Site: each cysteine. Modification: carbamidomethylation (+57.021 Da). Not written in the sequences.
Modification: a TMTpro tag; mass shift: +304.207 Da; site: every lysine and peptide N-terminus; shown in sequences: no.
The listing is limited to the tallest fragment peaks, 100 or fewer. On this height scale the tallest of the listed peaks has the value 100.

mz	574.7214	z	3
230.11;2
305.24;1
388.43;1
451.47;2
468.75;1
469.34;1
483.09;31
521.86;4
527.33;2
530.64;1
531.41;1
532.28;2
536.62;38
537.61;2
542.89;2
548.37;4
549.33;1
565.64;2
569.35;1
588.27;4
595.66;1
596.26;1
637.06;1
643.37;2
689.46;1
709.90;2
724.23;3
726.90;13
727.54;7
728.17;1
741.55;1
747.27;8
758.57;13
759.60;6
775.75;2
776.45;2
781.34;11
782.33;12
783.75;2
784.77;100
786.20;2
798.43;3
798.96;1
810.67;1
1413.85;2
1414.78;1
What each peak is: y1 +K (451.47) | y2 +P (548.37) | y4 +PI (758.57) | b4++ (483.09) | b6++ +PI (588.27) | y2 M+1 (549.33) | y4 M+1 (759.60)
Best candidate: GGIKPIPK, confident
Modifications: only the fixed ones; Formula: C62[13C]21H143N13[15N]6O18; Cleavages seen: 3 of 7; Stretches of unproven order: G1-K4, P5-I6

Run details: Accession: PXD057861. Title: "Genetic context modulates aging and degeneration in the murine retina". The sample analysed here came from Mus musculus. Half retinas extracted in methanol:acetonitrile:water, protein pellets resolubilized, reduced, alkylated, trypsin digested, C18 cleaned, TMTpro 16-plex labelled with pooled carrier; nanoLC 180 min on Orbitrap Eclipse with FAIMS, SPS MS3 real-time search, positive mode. Sample details: material: retina; mixed conditions: nine mouse strains at 4, 12 and 18 months, both sexes, plus pooled carrier channel. Digestion was done with trypsin. Acquired on Orbitrap Eclipse with CID. Fragment m/z values are accurate only to about 0.5.